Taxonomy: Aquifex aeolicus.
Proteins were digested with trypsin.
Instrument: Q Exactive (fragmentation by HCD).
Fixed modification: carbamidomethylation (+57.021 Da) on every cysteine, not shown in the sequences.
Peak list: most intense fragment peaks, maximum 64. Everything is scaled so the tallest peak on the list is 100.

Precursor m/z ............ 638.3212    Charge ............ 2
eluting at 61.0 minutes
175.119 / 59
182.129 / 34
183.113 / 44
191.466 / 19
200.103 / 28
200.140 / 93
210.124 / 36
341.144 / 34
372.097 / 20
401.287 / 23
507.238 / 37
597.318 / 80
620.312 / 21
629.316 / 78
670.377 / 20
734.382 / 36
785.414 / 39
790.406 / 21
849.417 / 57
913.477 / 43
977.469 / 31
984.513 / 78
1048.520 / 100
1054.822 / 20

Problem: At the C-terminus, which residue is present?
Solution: R (arginine).

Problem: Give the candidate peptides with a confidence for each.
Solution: QVAQDM[+15.9949]ADILR, probability 99%

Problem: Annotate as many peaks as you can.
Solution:
1048.520  y9
200.140  a2
984.513  y9-CH4SO
629.316  precursor-H2O^2
175.119  y1
849.417  y7
913.477  y8-CH4SO
785.414  y7-CH4SO
734.382  y6
210.124  b2-H2O
977.469  y8
200.103  int(AQ)
401.287  y3